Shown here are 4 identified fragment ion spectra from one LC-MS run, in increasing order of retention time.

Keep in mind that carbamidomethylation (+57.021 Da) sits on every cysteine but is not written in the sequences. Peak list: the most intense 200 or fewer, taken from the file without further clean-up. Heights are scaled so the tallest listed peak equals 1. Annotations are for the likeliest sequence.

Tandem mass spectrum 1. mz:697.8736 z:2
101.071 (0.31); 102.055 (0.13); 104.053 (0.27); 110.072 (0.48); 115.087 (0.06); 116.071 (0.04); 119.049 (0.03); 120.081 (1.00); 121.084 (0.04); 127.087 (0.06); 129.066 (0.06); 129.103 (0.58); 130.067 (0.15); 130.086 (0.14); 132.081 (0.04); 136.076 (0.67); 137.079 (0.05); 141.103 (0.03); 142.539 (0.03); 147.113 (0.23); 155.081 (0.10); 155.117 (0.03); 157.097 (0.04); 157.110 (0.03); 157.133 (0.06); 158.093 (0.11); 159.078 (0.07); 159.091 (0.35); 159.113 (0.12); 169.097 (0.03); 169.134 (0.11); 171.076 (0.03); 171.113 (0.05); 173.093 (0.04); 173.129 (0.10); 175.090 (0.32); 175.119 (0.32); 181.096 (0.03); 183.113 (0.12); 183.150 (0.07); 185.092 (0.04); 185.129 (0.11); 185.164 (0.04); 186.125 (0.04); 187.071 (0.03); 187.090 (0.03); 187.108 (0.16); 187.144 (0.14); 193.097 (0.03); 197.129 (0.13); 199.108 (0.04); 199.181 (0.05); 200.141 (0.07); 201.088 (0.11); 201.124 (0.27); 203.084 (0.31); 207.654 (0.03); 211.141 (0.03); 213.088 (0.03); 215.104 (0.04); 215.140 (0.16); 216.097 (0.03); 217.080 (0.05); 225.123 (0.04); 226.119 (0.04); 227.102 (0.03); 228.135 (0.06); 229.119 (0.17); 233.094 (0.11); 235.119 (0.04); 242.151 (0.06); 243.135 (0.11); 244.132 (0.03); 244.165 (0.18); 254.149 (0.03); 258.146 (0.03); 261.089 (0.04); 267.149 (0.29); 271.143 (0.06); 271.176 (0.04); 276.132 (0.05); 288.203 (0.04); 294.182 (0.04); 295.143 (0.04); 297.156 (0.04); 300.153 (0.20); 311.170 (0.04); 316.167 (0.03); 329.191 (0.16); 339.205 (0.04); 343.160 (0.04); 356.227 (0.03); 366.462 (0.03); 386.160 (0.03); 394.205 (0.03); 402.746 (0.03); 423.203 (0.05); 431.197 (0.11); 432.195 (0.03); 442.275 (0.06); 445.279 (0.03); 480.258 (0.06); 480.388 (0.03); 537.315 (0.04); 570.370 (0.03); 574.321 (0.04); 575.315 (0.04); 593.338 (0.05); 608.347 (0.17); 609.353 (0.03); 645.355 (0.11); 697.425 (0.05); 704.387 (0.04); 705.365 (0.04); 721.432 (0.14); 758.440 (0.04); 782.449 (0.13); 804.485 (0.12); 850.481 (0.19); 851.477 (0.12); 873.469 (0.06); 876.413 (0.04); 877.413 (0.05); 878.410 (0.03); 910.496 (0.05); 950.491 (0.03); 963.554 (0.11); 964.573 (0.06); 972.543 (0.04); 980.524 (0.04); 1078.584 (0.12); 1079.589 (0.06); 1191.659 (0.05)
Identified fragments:
y1 147.113
y4 445.279
y5 574.321
y6 645.355
y7 758.440
y8 873.469
y9 972.543
b2 295.143
b3 423.203
y1-18 129.103
y1-17 130.086
a2 267.149
imm(Q) 101.071
imm(E) 102.055
imm(F) 120.081
imm(F)+i 121.084
Best hit: FFQVDIAENALK, secure
Elemental formula: C65H99N15O19 | Intensity explained: 24%
Probable second peptide in the scan: MALDIEIAAYRK [z=2] - b2 203.084, b3 316.167, b4 431.197, y4 537.315, y6 721.432, y7 850.481, y9 1078.584

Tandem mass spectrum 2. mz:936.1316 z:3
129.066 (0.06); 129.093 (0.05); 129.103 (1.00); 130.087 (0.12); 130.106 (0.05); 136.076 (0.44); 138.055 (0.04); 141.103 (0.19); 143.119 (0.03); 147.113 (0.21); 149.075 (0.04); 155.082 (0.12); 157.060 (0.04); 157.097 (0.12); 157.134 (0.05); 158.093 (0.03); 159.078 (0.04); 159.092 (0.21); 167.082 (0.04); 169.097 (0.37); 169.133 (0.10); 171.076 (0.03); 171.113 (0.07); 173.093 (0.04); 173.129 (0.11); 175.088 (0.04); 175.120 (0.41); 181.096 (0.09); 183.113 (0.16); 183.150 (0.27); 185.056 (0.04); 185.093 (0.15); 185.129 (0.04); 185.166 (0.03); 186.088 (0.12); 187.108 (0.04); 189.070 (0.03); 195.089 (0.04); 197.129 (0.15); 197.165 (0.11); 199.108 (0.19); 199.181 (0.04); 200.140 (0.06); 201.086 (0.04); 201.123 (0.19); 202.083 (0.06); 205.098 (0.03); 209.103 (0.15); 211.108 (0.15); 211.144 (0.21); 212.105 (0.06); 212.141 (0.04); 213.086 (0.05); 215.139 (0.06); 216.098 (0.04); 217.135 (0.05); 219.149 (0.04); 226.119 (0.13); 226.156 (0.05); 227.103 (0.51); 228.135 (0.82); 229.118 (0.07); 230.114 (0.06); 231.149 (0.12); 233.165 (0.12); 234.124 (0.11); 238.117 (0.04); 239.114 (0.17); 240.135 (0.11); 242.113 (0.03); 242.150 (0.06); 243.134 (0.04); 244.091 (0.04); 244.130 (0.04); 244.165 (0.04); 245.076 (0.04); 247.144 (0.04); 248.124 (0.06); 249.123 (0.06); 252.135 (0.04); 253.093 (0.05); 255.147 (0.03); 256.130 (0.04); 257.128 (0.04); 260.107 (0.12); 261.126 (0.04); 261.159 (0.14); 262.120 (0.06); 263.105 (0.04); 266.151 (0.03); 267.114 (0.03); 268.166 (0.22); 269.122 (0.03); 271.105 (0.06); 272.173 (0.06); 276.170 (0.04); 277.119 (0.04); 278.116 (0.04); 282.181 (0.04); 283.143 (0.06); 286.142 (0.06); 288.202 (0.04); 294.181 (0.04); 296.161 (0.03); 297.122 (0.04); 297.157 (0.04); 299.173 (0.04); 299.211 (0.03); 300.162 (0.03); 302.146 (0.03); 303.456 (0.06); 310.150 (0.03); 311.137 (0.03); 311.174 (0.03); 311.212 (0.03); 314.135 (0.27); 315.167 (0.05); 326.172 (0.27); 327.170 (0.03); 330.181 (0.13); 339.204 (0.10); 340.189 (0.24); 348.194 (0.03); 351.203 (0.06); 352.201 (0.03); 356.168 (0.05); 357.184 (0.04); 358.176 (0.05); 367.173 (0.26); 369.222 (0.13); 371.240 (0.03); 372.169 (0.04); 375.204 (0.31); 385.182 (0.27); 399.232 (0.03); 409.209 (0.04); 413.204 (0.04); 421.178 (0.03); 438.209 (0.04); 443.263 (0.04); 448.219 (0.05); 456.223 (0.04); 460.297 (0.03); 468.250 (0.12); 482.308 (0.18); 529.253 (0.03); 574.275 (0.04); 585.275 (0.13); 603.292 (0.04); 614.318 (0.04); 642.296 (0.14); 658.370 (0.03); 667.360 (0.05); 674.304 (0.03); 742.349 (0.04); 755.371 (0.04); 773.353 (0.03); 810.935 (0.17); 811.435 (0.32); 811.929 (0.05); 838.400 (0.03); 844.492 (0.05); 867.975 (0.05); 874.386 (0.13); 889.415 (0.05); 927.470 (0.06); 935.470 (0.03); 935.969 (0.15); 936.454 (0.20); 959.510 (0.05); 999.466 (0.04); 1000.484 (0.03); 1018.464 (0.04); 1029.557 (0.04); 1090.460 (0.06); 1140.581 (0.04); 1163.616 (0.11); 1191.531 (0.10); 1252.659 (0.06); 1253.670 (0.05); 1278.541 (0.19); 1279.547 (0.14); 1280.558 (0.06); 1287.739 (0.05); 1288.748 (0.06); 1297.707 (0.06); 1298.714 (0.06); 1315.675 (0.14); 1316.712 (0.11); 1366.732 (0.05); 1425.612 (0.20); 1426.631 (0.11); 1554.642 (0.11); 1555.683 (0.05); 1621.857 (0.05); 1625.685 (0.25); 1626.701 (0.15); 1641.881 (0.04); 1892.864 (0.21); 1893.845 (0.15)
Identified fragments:
y1 175.120
y3^2 181.096
y4 448.219
y5 585.275
y6 642.296
y8 874.386
y10 1090.460
y12 1278.541
y13 1425.612
y14 1554.642
y15 1625.685
y18 1892.864
b2 228.135
b3 375.204
y1-17 158.093
y4-17^2 216.098
b2-17 211.108
b3-17 358.176
a2 200.140
int AVA 242.150
int PAV 268.166
int LPA 282.181
int SPE 314.135
int FLS-18 330.181
int PAVA 339.204
int PEL 340.189
int FLS 348.194
int PAVAE 468.250
y12+i 1279.547
y12+2i 1280.558
y15+i 1626.701
Best hit: LNFLSPELPAVAEFSTSETMGHSADR, secure
Elemental formula: C122H188N32O42S | Intensity explained: 26%

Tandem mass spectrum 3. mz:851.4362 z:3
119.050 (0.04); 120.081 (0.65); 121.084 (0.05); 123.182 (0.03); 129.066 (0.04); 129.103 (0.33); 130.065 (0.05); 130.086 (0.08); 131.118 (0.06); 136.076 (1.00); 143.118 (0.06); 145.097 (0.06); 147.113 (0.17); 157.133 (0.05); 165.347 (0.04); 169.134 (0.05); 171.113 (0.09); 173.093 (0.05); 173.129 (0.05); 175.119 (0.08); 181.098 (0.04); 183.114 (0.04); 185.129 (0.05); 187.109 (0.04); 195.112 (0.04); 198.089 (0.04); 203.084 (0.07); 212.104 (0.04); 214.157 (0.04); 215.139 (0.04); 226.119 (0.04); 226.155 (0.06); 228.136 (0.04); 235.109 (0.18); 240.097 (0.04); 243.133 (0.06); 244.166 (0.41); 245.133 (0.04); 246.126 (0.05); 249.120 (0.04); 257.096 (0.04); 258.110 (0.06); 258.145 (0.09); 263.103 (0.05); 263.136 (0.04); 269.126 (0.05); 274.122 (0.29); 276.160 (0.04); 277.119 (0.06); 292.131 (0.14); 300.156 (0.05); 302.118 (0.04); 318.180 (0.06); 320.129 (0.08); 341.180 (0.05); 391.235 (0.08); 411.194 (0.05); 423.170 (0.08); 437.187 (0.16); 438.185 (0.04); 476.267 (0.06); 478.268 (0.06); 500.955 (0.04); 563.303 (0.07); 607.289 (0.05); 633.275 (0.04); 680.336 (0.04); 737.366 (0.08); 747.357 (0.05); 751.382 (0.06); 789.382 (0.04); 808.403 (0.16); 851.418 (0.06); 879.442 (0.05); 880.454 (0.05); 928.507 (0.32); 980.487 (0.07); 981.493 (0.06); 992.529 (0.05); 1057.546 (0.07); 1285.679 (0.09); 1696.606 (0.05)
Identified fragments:
y1 147.113
y2 244.166
y3 391.235
y4 478.268
y7 751.382
y9 992.529
b2 173.093
b3 320.129
y1-18 129.103
y1-17 130.086
y2-18 226.155
b3-18 302.118
a2 145.097
a3 292.131
int AI-28 157.133
int AI 185.129
int AM 203.084
int LT 215.139
int AY 235.109
int ML 245.133
int TVG 258.145
imm(F) 120.081
imm(Y) 136.076
imm(F)+i 121.084
Best hit: ATM(ox)MLTVGGTAYAIYQLAMASFPK, probable
Elemental formula: C115H182N26O33S3 | Intensity explained: 51%
Probable second peptide in the scan: LCYVALDFEQEMATAASSSSLEK [z=3] - b2 274.122, b3 437.187, y5 563.303, b5 607.289, y7 737.366, y8 808.403, y9 879.442, y10 980.487

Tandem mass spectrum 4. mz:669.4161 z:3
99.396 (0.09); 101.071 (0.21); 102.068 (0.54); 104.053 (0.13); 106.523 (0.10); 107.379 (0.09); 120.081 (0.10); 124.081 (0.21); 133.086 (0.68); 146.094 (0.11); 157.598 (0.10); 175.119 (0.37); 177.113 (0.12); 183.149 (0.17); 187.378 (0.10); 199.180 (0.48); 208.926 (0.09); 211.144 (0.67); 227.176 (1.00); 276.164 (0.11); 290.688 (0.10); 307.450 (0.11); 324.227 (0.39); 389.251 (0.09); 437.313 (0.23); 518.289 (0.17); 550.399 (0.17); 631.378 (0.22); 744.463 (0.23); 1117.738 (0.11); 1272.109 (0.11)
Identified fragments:
y1 175.119
y2 276.164
y3 389.251
y4 518.289
y5 631.378
y6 744.463
b2 227.176
a2 199.180
int PLI 324.227
int PLIL 437.313
int PLILL 550.399
imm(Q) 101.071
imm(M) 104.053
Best hit: ILVPLILLQQMLLELTR, probable
Elemental formula: C94H168N22O23S | Intensity explained: 51%

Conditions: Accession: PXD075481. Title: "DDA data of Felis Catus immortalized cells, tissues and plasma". Taxonomy: Felis catus. Sample details: material: brain tissue; health: healthy. Digestion of the proteins employed trypsin. Run on Q Exactive HF, fragmented with HCD.